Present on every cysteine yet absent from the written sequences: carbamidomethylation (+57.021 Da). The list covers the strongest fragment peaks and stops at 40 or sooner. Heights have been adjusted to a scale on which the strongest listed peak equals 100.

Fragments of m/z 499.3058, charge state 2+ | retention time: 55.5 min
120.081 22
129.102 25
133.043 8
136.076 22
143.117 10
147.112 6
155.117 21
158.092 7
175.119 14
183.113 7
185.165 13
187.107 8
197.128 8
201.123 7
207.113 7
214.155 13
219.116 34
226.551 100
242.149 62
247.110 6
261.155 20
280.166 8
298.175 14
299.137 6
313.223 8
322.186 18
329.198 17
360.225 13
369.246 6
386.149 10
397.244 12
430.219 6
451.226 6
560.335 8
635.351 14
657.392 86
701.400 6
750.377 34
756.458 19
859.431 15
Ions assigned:
y1-H2O 129.102
y1 147.112
a3 214.155
b3 242.149
y2 261.155
internal PSL-H2O 280.166
internal PSL 298.175
y6(2+) 329.198
y3 360.225
internal IVPS 397.244
y5 560.335
y6 657.392
y7 756.458
Proposed peptide: AGIVPSLVNK (prob. 99%)
Mods: none | Elemental formula: C45H80N12O13 | Error: +0.3 ppm | Explained intensity: 42% | Backbone bonds with an ion: 6 of 9 | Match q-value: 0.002 | Protein match: Nucleoside-diphosphate sugar epimerase (CBS1_04180, A0ABX5QRD4) | Protein positions: 42-51 | Species: Fervidobacterium changbaicum | Order not fixed by the main ion series: A1-I3, S6-L7

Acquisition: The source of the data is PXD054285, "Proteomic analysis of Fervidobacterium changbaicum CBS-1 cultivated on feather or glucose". The sample was taken from Fervidobacterium changbaicum. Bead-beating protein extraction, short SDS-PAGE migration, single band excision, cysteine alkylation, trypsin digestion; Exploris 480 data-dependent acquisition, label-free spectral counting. Experimental condition: strain: CBS-1; genome: CP026721. Digestion: trypsin. Acquisition instrument: Orbitrap Exploris 480.